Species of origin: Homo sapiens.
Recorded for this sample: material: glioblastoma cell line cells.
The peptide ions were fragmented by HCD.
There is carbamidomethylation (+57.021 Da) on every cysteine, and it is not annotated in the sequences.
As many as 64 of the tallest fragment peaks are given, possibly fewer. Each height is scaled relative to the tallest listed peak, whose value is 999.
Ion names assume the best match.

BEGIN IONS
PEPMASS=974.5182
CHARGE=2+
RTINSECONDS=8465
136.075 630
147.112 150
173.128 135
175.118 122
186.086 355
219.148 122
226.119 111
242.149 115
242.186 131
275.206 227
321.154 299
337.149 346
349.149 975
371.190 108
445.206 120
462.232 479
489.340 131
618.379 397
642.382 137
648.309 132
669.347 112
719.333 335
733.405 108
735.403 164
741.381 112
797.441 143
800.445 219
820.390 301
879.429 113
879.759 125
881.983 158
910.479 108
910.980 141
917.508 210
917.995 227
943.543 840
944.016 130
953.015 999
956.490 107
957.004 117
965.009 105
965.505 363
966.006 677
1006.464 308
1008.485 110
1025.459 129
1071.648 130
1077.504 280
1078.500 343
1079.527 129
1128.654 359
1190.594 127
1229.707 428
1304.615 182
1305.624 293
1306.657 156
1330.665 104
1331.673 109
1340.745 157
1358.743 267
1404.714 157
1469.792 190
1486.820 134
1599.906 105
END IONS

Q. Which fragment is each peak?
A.
ion	m/z
y1 +K	147.112
y2 +K	275.206
y4 +TL	489.340
y5 +E	618.379
y6 +D	733.405
y8 +PL	943.543
y9 +K	1071.648
y10 +G	1128.654
y11 +T	1229.707
y12 +E	1358.743
y13 +Q	1486.820
y14 +L	1599.906
y14^2+	800.445
y15^2+ +Y	881.983
y16^2+ +A	917.508
b2 +[Carbamyl]-AA	186.086
b3 +Y	349.149
b4 +L	462.232
b6 +QE	719.333
b7 +T	820.390
b12	1330.665
y12-18	1340.745
y13-17	1469.792
y13-17^2+	735.403
a3	321.154
precursor-18^2+	965.505
precursor-17^2+	966.006
int. LQ	242.149
int. LK	242.186
int. LQE	371.190
int. PLDETL	669.347
imm(Y)	136.075
b12 M+1	1331.673

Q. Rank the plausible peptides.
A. [Carbamyl]-AAYLQETGKPLDETLKK - 99%

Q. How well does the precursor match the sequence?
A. Expected m/z 974.5229; deviation -4.9 ppm.

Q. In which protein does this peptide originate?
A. Annexin A1 (ANXA1, P04083), residues 82 to 98.